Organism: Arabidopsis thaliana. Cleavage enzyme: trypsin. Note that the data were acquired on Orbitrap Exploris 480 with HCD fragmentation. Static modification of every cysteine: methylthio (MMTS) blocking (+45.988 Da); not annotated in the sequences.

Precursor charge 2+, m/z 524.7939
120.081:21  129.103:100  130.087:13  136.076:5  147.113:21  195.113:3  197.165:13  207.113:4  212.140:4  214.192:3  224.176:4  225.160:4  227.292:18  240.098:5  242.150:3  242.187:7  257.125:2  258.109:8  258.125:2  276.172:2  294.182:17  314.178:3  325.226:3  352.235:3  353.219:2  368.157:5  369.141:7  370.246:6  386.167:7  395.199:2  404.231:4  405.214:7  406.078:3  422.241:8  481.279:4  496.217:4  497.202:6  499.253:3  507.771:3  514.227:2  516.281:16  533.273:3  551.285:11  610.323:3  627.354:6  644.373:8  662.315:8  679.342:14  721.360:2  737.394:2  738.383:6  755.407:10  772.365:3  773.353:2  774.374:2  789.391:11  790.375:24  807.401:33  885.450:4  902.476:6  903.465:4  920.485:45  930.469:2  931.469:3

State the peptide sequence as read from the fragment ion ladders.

From precursor m/z 524.7939 and charge 2+, the neutral mass comes to 1047.573 Da.

Series: y; read from: C-terminus; start: water plus a proton (19.018):
y1 147.113: +128.095 = K
y2 294.182: +147.069 = F
y3 422.241: +128.059 = Q
y4 551.285: +129.044 = E
y5 679.342: +128.057 = Q
y6 807.401: +128.059 = Q
y7 920.485: +113.084 = L/I
Taking the last y ion from MH+ leaves 128.10 = K

Reading the b ions from the N-terminus, with a proton (1.007) as the start:
b2 242.187: +241.180 = possibly K + L/I
b3 370.246: +128.059 = Q
b5 627.354: +257.108 = possibly A + W, or E + Q
b6 755.407: +128.053 = Q
b7 902.476: +147.069 = F
What is left from the last b ion to MH+ less water: 128.09 = K

It matches KLQQEQFK, which is 1047.571 Da by calculation. Telling L from I takes more than these masses.

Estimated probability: 0.99
Explained peaks:
129.10: y1-H2O
920.49: y7
807.40: y6
790.38: y6-NH3
120.08: immonium F
147.11: y1
294.18: y2
516.28: parent-NH3 2+
679.34: y5
130.09: y1-NH3
789.39: y6-H2O
551.29: y4
755.41: b6
422.24: y3
662.32: y5-NH3
258.11: QE internal
242.19: b2
405.21: y3-NH3
386.17: QQE internal
738.38: b6-NH3
627.35: b5
370.25: b3
902.48: b7
240.10: QE-H2O internal
368.16: QQE-H2O internal
225.16: b2-NH3
885.45: b7-NH3
481.28: b4-NH3
903.47: y7-NH3
224.18: b2-H2O
404.23: y3-H2O
610.32: b5-NH3
533.27: y4-H2O
242.15: LQ internal
314.18: b5 2+
352.24: b3-H2O
214.19: a2
499.25: LQQE internal
514.23: QQEQ internal
353.22: b3-NH3
276.17: y2-H2O
257.13: QQ internal
395.20: y6-H2O 2+
737.39: b6-H2O